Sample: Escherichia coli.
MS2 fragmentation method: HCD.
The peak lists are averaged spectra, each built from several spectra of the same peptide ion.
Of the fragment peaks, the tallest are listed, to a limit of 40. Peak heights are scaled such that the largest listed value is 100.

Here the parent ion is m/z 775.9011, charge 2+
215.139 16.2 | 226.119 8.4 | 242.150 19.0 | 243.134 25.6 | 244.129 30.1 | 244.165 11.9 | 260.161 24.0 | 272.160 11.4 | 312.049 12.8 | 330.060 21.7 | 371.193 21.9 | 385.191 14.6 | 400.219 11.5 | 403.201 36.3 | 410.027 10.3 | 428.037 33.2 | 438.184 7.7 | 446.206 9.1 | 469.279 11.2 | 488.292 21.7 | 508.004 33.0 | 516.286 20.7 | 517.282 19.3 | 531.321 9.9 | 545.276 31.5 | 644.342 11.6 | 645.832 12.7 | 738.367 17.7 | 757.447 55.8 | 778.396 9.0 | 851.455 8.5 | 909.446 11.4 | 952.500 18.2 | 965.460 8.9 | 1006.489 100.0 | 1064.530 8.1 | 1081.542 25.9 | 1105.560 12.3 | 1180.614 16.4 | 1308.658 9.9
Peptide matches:
- IEQVETLYEELGK	very high
PTMs: none; Bond coverage: 6 of 12; Protein match: UPF0250 protein YbeD (ybeD, P0A8J4); Residues: 67-79; Order not fixed by the main ion series: I1-E2, Y8-K13
Peak labels: 215.14 (a2+), 243.13 (b2+), 371.19 (b3+), 645.83 (y11-H2O++), 738.37 (y6+), 851.46 (y7+), 952.50 (y8+), 1081.54 (y9+), 1180.61 (y10+), 1308.66 (y11+)